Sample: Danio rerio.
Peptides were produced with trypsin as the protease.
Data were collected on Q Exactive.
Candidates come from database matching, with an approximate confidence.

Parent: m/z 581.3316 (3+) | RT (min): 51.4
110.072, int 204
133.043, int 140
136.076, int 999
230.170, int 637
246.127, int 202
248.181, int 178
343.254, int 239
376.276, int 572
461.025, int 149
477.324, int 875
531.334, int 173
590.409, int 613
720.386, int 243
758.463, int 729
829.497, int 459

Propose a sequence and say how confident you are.
(+229.16)-ISTLGGAYC(+57.02)ITK(+229.16)
Match confidence: near certain

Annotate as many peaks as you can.
mz,ion
376.276,y1 +K(+229.16)
477.324,y2 +T
590.409,y3 +I
343.254,b1 +(+229.16)-I
531.334,b3 +ST
758.463,b6 +LGG
829.497,b7 +A
133.043,imm. C(cam)
136.076,imm. Y
230.170,cleaved tag